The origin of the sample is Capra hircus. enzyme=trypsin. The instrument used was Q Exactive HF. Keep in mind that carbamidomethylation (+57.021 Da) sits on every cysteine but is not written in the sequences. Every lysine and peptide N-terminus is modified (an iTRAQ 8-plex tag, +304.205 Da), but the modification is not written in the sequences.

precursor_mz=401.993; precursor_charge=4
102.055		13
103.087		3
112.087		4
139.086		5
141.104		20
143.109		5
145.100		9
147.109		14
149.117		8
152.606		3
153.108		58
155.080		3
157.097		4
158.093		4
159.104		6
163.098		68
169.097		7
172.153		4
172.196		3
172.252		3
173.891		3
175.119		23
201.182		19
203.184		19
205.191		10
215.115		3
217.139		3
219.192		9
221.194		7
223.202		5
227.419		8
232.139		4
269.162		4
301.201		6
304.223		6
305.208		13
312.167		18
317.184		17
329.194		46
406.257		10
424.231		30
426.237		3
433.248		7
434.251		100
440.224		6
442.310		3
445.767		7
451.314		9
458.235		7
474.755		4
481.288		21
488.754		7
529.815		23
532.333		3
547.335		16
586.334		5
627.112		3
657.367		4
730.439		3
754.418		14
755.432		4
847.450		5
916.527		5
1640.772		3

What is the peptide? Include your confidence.
ELPAKEPGR, 99%

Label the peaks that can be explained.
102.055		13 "Imm-E"
103.087		3 "n/a"
112.087		4 "Imm-R-NH3"
139.086		5 "n/a"
141.104		20 "n/a"
143.109		5 "n/a"
145.100		9 "n/a"
147.109		14 "n/a"
149.117		8 "n/a"
152.606		3 "n/a"
153.108		58 "n/a"
155.080		3 "n/a"
157.097		4 "n/a"
158.093		4 "y(1)-NH3"
159.104		6 "n/a"
163.098		68 "n/a"
169.097		7 "n/a"
172.153		4 "n/a"
172.196		3 "n/a"
172.252		3 "n/a"
173.891		3 "n/a"
175.119		23 "y(1)"
201.182		19 "n/a"
203.184		19 "n/a"
205.191		10 "n/a"
215.115		3 "y(2)-NH3"
217.139		3 "n/a"
219.192		9 "n/a"
221.194		7 "n/a"
223.202		5 "n/a"
227.419		8 "n/a"
232.139		4 "y(2)"
269.162		4 "n/a"
301.201		6 "n/a"
304.223		6 "n/a"
305.208		13 "n/a"
312.167		18 "y(3)-NH3"
317.184		17 "n/a"
329.194		46 "y(3)"
406.257		10 "a(1)"
424.231		30 "n/a"
426.237		3 "n/a"
433.248		7 "n/a"
434.251		100 "b(1)"
440.224		6 "y(4)-H2O"
442.310		3 "n/a"
445.767		7 "y(5)^2+"
451.314		9 "n/a"
458.235		7 "y(4)"
474.755		4 "n/a"
481.288		21 "y(6)^2+"
488.754		7 "n/a"
529.815		23 "y(7)^2+"
532.333		3 "n/a"
547.335		16 "b(2)"
586.334		5 "n/a"
627.112		3 "n/a"
657.367		4 "n/a"
730.439		3 "internal-PAKE"
754.418		14 "n/a"
755.432		4 "n/a"
847.450		5 "n/a"
916.527		5 "n/a"
1640.772		3 "n/a"